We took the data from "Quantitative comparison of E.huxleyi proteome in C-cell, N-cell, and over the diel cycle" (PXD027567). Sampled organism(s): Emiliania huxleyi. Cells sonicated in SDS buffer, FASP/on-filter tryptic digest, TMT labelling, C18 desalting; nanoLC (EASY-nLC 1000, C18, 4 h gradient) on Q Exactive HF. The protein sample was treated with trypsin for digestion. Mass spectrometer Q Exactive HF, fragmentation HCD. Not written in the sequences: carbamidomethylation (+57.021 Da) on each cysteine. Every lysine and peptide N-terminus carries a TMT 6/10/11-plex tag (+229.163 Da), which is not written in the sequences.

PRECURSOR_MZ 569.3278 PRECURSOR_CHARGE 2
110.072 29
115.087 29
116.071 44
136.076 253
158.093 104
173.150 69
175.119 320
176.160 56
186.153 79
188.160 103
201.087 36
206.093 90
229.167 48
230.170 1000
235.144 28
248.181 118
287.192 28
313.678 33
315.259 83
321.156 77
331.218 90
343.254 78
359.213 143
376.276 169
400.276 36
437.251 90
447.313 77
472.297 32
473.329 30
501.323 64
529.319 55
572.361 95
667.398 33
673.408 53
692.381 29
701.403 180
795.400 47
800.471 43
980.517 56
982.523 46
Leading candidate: IGTAEVYR
Conf.: secure
Precursor mass error: +1.6 ppm | Explained intensity: 63% | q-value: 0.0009 | Protein match: Acetoacetyl-CoA synthetase (EMIHUDRAFT_465551, R1BH44) | Organism: Emiliania huxleyi | Measured neutral mass: 1136.641 Da | Stretches of unproven order: none
Peak assignments:
110.072 29 unassigned
115.087 29 unassigned
116.071 44 unassigned
136.076 253 Imm-Y
158.093 104 y1-NH3
173.150 69 unassigned
175.119 320 y1
176.160 56 unassigned
186.153 79 unassigned
188.160 103 unassigned
201.087 36 unassigned
206.093 90 unassigned
229.167 48 unassigned
230.170 1000 tag ion
235.144 28 unassigned
248.181 118 unassigned
287.192 28 unassigned
313.678 33 unassigned
315.259 83 a1
321.156 77 y2-NH3
331.218 90 unassigned
343.254 78 b1
359.213 143 unassigned
376.276 169 unassigned
400.276 36 b2
437.251 90 y3
447.313 77 unassigned
472.297 32 unassigned
473.329 30 a3
501.323 64 b3
529.319 55 unassigned
572.361 95 b4
667.398 33 unassigned
673.408 53 a5
692.381 29 unassigned
701.403 180 b5
795.400 47 y7
800.471 43 b6
980.517 56 unassigned
982.523 46 unassigned